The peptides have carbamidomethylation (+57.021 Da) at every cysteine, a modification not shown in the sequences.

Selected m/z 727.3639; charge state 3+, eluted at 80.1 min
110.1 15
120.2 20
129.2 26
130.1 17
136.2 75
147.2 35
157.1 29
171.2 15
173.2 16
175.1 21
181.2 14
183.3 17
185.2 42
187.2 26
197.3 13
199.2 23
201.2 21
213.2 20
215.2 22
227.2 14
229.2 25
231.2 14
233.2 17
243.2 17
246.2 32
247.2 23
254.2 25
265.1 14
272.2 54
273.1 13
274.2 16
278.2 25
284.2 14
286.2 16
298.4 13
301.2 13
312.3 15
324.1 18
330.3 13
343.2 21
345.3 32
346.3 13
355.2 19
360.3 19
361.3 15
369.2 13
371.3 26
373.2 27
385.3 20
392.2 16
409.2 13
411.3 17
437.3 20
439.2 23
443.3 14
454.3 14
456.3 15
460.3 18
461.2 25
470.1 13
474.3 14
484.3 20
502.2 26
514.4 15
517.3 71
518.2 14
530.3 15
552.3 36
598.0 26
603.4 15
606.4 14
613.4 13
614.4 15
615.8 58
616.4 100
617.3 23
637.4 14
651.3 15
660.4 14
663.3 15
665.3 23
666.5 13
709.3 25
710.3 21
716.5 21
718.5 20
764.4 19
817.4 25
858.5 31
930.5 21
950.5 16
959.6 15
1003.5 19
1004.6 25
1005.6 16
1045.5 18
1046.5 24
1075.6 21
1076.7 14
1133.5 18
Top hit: LDYCLVGEPSSTEIVGDVVK (firm, 99%)
PTMs: only the fixed ones
Calculated monoisotopic mass: 2179.0719 Da
Precursor error: -0.9 ppm
Share of listed intensity explained: 33%
Precursor neutral mass: 2179.070 Da
Fragment annotation:
Y immonium: 136.2
y1: 147.2
a2: 201.2
b2: 229.2
y2: 246.2
y3: 345.3
b3: 392.2
y4-NH3: 443.3
y4: 460.3
y5: 517.3
y5 M+1: 518.2
b4: 552.3
y12^2+: 615.8
y6: 616.4
y6 M+1: 617.3
a5: 637.4
b5: 665.3
b5 M+1: 666.5
b6: 764.4
y8: 858.5
b8: 950.5
y9: 959.6
y10: 1046.5

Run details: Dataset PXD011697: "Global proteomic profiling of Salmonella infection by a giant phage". The sample: organism: Salmonella enterica serovar Typhimurium; material: cells; medium: M9CA medium with glucose. The digestion used trypsin. MS used: Orbitrap Fusion Lumos. Fragments were measured at unit resolution, so match them within 0.5 m/z.